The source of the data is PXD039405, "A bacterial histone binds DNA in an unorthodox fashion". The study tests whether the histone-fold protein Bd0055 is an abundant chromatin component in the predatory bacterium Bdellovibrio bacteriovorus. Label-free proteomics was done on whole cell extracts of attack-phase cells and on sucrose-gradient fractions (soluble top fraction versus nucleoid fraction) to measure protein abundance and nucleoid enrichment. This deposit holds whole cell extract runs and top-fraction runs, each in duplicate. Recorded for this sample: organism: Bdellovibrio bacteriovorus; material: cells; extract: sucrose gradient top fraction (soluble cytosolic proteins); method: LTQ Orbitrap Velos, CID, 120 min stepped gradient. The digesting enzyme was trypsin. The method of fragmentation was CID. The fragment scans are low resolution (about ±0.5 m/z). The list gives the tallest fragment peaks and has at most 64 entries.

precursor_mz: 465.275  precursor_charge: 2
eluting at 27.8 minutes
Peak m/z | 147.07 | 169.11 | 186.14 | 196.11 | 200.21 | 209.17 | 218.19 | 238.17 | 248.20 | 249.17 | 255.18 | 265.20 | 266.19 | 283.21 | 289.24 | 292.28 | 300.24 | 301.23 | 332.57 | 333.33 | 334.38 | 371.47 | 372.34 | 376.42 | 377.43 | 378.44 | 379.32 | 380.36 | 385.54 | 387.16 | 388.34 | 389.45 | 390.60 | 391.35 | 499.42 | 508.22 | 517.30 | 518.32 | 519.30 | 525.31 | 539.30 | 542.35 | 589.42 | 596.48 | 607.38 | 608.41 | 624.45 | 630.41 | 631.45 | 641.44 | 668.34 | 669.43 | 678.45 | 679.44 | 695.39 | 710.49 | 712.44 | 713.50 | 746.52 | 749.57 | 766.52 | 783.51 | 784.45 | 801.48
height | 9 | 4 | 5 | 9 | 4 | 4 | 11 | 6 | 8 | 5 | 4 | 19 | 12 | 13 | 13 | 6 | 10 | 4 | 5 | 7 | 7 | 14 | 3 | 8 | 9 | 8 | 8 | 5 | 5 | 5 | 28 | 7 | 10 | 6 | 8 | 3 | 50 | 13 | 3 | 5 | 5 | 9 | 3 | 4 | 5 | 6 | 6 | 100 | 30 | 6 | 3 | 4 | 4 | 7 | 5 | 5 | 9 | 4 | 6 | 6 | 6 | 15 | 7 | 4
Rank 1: NK(+57.02)LEVAAK
ID confidence: 70%
Alternative assignments: none
Precursor neutral mass: 928.535 Da
Fragment matches: 147.07 = y1, 218.19 = y2, 289.24 = y3, 388.34 = y4, 517.30 = y5, 630.41 = y6, 300.24 = b2, 542.35 = b4, 641.44 = b5, 712.44 = b6, 783.51 = b7, 200.21 = y2-H2O, 499.42 = y5-H2O, 283.21 = b2-NH3, 525.31 = b4-NH3, 624.45 = b5-NH3, 695.39 = b6-NH3, 766.52 = b7-NH3, 389.45 = y4 isotope, 518.32 = y5 isotope, 631.45 = y6 isotope, 713.50 = b6 isotope, 784.45 = b7 isotope